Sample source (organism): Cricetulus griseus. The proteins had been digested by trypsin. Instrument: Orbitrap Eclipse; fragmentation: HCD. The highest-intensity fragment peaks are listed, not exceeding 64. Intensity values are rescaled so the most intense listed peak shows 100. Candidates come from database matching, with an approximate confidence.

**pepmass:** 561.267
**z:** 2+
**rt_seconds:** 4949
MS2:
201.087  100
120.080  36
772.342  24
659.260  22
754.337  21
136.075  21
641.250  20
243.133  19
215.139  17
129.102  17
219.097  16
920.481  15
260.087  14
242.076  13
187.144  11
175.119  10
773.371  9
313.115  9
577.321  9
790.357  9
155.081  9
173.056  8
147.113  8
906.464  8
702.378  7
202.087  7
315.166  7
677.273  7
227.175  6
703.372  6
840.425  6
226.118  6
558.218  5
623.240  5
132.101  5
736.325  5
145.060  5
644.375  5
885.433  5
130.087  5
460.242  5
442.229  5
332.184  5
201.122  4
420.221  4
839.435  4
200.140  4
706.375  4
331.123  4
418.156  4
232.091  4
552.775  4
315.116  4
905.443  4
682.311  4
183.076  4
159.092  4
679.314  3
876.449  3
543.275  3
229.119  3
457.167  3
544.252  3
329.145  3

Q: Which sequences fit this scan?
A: DGSASGTTLLEA [99%]

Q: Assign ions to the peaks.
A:
145.060  a2
173.056  b2
187.144  internal TL-CO
201.087  y2-H2O
215.139  internal TL
219.097  y2
227.175  internal LL
232.091  a3
242.076  b3-H2O
243.133  internal LE
260.087  b3
313.115  b4-H2O
331.123  b4
332.184  y3
418.156  b5
457.167  b6-H2O
558.218  b7-H2O
659.260  b8-H2O
677.273  b8
772.342  b9-H2O
790.357  b9
885.433  b10-H2O

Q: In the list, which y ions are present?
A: y2 and y3.

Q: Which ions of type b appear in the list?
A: b2, b3, b4, b5, b8 and b9.